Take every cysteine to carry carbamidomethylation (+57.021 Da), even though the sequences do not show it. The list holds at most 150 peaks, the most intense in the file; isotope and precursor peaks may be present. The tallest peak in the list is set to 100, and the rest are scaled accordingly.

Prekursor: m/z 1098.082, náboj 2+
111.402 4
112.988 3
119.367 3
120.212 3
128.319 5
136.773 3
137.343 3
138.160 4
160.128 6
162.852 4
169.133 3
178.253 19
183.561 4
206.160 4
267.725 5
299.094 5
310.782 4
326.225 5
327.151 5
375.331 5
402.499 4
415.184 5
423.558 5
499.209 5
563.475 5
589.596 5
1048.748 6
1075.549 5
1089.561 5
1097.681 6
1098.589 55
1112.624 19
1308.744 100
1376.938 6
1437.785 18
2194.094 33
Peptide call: VIMGEEVEPVGLMTGSGVVGVK[+8.0142] (confidence 60%)
Observed mass: 2194.149 Da
Marked peaks: y14 = 1308.744; y12 = 1112.624; y15 = 1437.785; internal GEEV = 415.184; precursor-NH3++ = 1089.561

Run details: Sample from Homo sapiens. The study identifies proteins that interact with PD-1 in Jurkat T cells expressing Twin-Strep-tagged PD-1 after contact with SILAC heavy-labelled Raji B cells, expressing or lacking PD-L1, that present the superantigen SEE. Cells were analysed before stimulation and after 2 min of stimulation, in three independent replicates. Recorded for this sample: strain: Jurkat T cells with heavy-labelled Raji B cells; material: PD-1-OST affinity-purified complexes from cell lysate; extract: Strep-Tactin affinity purification. The proteins underwent trypsin digestion. Tandem mass spectra were obtained on Orbitrap Fusion Lumos. Peaks come from MaxQuant's processed lists, in which most multiply charged fragments are given as 1+.